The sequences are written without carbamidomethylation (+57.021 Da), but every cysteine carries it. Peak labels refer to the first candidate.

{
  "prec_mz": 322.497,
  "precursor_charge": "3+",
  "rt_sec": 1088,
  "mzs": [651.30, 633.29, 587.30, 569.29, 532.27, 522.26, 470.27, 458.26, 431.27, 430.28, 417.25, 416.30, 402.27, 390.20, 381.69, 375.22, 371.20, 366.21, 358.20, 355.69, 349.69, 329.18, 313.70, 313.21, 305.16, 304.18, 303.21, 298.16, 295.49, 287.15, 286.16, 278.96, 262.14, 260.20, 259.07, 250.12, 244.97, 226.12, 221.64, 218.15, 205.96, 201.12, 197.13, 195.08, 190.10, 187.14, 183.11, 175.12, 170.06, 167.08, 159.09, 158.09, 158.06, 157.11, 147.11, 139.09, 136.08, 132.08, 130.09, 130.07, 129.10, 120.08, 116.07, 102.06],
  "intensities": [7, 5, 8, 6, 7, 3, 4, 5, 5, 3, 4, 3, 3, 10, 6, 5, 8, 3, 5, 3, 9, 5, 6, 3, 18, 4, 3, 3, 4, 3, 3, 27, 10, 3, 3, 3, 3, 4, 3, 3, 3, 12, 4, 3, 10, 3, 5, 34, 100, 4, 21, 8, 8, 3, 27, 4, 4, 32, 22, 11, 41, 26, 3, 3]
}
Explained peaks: 147.11 [y1+ +K] | 262.14 [y2+ +D] | 375.22 [y3+ +L] | 522.26 [y4+ +M(+15.99)] | 651.30 [y5+ +E] | 390.20 [y6++ +K] | 158.09 [b2++ +WK] | 129.10 [y1-H2O+] | 130.09 [y1-NH3+] | 458.26 [y4-CH4SO+] | 587.30 [y5-CH4SO+] | 633.29 [y5-H2O+] | 358.20 [y6-CH4SO++] | 381.69 [y6-NH3++] | 298.16 [b2-NH3+] | 102.06 [imm E] | 159.09 [imm W]
Possible sequences:
1. WKEM(+15.99)LDK | 99%
Calculated monoisotopic mass: 964.4688 Da
Backbone bonds with an ion: 6 of 6
From protein: Tektin-2 (TEKT2, Q9UIF3)
Location: 74-80
Observed mass: 964.469 Da

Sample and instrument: The specimen is from Homo sapiens. Recorded for this sample: material: ejaculated spermatozoa. Enzyme used for proteolysis: trypsin. Peptides were fragmented with HCD.